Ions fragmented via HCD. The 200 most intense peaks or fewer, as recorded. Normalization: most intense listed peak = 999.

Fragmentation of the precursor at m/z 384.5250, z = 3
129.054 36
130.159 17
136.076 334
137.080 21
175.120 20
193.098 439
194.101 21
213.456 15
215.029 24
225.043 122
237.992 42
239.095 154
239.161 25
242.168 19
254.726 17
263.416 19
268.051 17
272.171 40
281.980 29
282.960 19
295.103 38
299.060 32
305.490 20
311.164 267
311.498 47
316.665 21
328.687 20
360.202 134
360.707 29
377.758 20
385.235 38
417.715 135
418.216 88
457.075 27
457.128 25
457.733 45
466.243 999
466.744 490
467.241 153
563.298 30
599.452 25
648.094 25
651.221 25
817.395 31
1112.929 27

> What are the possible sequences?
GYPDRYQPR
Confidence: confident
Lower-ranked matches: nothing close

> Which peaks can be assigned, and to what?
y_1+ = 175.120, y_2+ = 272.171, y_4+ = 563.298, y_5++ = 360.202, y_6++ = 417.715, y_7++ = 466.243, y_7+++ = 311.164, y_6-NH3+ = 817.395, y_7-NH3++ = 457.733, a_2+ = 193.098, Imm-Y = 136.076, Imm-Y isotope = 137.080, a_2+ isotope = 194.101, y_7+++ isotope = 311.498, y_5++ isotope = 360.707, y_6++ isotope = 418.216, y_7++ isotope = 466.744